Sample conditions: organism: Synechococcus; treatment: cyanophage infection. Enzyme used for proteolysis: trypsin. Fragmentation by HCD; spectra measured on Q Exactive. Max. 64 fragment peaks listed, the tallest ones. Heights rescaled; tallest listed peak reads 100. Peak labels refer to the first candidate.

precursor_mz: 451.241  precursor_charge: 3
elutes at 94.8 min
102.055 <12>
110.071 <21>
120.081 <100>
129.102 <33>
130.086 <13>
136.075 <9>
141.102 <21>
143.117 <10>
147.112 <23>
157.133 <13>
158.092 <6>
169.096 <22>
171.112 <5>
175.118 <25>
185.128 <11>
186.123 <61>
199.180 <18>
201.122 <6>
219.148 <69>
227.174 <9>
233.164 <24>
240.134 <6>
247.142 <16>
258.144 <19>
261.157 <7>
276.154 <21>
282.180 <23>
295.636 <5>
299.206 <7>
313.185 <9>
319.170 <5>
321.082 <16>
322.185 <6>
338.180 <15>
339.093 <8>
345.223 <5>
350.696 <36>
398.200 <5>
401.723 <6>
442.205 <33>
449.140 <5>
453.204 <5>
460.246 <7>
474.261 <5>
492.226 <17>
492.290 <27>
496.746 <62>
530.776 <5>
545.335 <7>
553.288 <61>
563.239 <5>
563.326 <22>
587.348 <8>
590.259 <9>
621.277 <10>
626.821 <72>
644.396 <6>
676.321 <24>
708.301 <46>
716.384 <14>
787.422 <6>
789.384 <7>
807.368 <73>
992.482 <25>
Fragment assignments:
  147.11 y1 +K
  276.15 y2 +E
  492.23 y4 +SE
  708.30 y6 +SE
  807.37 y7 +V
  992.48 y8 +K(cam)
  496.75 y8++
  553.29 y9++ +I
  626.82 y10++ +F
  247.14 b2 +VF
  474.26 b8++
  129.10 y1-H2O
  130.09 y1-NH3
  258.14 y2-H2O
  219.15 a2
  233.16 internal FI-CO
  261.16 internal FI
  299.21 internal IK(cam)
  102.06 immonium E
  120.08 immonium F
Peptide matches:
* VFIK(cam)VSESEEK (0.90)
PTMs: carbamidomethylation on K4 | Chemical formula: C60H98N14O21 | Share of listed intensity explained: 55% | Residues the ladder does not order: S6-E7